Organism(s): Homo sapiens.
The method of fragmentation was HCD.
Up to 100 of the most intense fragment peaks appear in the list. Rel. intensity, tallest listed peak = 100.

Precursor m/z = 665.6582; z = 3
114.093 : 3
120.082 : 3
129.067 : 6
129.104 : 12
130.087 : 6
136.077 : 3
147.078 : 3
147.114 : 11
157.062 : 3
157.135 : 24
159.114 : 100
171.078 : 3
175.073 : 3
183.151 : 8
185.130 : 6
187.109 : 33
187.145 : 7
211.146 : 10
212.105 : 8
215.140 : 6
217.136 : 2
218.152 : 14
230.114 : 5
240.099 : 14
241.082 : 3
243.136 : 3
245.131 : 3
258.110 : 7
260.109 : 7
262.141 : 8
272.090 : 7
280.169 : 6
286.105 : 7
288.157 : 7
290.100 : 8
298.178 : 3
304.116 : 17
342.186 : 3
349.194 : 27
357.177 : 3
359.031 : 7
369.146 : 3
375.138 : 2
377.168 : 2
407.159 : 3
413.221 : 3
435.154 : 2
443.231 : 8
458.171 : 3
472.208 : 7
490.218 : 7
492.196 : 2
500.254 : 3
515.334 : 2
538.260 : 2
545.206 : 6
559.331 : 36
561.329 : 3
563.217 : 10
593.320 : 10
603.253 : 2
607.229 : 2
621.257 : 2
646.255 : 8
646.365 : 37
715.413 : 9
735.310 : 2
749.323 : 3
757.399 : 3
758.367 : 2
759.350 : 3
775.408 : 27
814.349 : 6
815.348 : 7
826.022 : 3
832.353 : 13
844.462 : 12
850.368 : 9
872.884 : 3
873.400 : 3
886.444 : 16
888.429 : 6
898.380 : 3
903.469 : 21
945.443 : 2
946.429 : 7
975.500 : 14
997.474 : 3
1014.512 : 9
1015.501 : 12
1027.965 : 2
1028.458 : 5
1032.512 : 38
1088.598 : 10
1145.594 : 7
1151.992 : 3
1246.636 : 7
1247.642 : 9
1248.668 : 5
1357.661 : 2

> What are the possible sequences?
SVTSDMQTIEQESPIMAK - near certain

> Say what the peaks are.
{"y1+": 147.11, "y2+": 218.15, "y3+": 349.19, "y5+": 559.33, "y5++": 280.17, "y6+": 646.37, "y7+": 775.41, "y8+": 903.47, "y9+": 1032.51, "y10+": 1145.59, "y11+": 1246.64, "b2+": 187.11, "b3+": 288.16, "b5+": 490.22, "b6+": 621.26, "b7+": 749.32, "b8+": 850.37, "y1-H2O+": 129.10, "y1-NH3+": 130.09, "y7-H2O+": 757.40, "y8-NH3+": 886.44, "y8-H2O++": 443.23, "b4-H2O+": 357.18, "b5-H2O+": 472.21, "b6-H2O+": 603.25, "b8-H2O+": 832.35, "b9-H2O+": 945.44, "b9-NH3+": 946.43, "a2+": 159.11, "int. PI-CO": 183.15, "int. TI-CO": 187.15, "int. PI": 211.15, "int. QT-H2O": 212.11, "int. TI": 215.14, "int. QT": 230.11, "int. EQ-H2O": 240.10, "int. IE": 243.14, "int. EQ": 258.11, "int. MQ": 260.11, "int. TSD-H2O": 286.11, "int. SPI": 298.18, "int. TSD": 304.12, "int. PIM": 342.19, "int. DMQ": 375.14, "int. TSDM": 435.15, "y11+ M+1": 1247.64}

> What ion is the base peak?
The m/z 159.114 peak is a2+, meaning the first 2 residues (SV), charge 1+, minus CO.

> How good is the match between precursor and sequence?
The expected m/z is 665.6518, making the error +9.6 ppm.